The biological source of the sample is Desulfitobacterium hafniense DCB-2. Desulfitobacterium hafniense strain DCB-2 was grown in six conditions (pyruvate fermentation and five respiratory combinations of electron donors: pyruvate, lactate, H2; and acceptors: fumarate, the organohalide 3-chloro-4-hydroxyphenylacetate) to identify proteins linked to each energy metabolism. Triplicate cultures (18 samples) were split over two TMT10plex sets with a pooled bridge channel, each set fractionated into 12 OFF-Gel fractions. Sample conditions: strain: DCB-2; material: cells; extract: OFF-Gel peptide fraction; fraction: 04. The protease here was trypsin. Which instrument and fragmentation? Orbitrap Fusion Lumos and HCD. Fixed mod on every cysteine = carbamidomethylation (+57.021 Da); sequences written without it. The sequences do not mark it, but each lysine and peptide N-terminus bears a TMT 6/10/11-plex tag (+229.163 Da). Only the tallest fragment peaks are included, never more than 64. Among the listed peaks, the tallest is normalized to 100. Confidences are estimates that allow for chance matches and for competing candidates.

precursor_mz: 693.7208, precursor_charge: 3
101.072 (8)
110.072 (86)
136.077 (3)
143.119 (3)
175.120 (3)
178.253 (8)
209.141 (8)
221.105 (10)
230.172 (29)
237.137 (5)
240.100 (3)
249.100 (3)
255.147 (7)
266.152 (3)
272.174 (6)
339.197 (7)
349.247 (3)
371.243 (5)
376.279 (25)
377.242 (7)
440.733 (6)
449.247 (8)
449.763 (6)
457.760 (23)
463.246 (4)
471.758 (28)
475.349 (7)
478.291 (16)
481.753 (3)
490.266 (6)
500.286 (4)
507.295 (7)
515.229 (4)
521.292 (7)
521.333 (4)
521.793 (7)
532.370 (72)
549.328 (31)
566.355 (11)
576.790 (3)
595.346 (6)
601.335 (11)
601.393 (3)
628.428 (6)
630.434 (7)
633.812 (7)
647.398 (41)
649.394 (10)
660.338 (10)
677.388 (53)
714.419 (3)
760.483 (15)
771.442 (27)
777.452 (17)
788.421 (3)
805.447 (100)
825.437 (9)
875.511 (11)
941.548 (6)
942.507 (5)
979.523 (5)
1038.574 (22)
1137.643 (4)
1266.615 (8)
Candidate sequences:
1. FTAQQHVYDIN(deam)GVK 0.99
Calculated mass: 2078.1202 Da
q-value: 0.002
Taxon: Desulfitobacterium hafniense
Neutral mass: 2078.141 Da
Order not shown by the fragments: none
Ion assignments: 376.28 -> y1 +K, 475.35 -> y2 +V, 532.37 -> y3 +G, 647.40 -> y4 +N(deam), 760.48 -> y5 +I, 875.51 -> y6 +D, 1038.57 -> y7 +Y, 1137.64 -> y8 +V, 377.24 -> b1 +F, 478.29 -> b2 +T, 549.33 -> b3 +A, 677.39 -> b4 +Q, 805.45 -> b5 +Q, 942.51 -> b6 +H, 471.76 -> b6 2+, 521.29 -> b7 2+ +V, 660.34 -> b9 2+ +YD, 788.42 -> b5-NH3, 463.25 -> b6-NH3 2+, 349.25 -> a1, 521.33 -> a3, 649.39 -> a4, 777.45 -> a5, 209.14 -> HV-CO internal, 237.14 -> HV internal, 515.23 -> HVYD internal, 101.07 -> Q immonium, 110.07 -> H immonium, 136.08 -> Y immonium, 230.17 -> cleaved tag, 521.79 -> b7 2+ isotope